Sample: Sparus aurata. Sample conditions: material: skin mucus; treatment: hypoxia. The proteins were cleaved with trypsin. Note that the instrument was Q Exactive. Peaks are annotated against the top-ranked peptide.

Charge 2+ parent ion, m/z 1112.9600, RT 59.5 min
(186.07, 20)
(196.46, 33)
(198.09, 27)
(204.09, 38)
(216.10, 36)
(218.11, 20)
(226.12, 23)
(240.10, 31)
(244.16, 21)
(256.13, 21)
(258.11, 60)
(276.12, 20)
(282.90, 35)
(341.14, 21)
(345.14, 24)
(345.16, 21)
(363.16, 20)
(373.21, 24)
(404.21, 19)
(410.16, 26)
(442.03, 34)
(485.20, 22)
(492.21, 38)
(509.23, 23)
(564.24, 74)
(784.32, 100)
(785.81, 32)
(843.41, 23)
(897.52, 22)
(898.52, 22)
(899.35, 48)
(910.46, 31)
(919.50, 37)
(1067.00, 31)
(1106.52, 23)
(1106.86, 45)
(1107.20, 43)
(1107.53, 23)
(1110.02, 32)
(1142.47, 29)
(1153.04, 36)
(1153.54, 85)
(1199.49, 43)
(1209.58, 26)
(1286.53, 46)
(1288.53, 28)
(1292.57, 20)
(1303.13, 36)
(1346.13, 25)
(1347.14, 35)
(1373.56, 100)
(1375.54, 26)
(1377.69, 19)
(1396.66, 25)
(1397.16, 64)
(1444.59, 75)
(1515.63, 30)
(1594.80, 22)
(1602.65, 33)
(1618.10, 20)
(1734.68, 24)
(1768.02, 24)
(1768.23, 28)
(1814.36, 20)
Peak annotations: 1373.56 = y14, 784.32 = y7, 1444.59 = y15, 564.24 = y5, 258.11 = internal AGE, 899.35 = y8, 1286.53 = y13, 1199.49 = y12, 492.21 = b4, 1602.65 = y17, 240.10 = internal AGE-H2O, 1515.63 = y16, 1142.47 = y11, 345.14 = internal SQE, 345.16 = b3-H2O, 363.16 = b3, 404.21 = y4
Peptide call: FSQEMSAASSGGSVDGYC(cam)AGEK
Confidence: confident
Lower-ranked matches: none found
Error: +0.3 ppm
Explained intensity: 37%
Bonds covered: 13 of 21
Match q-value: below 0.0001
Source protein: Pyridoxal-dependent decarboxylase domain-containing protein 1 (PDXDC1, A0A671V460)
Location: 390-411
Protein's organism: Sparus aurata
Neutral mass: 2223.905 Da
Order not fixed by the main ion series: F1-Q3, G12-V14, G16-Y17, A19-K22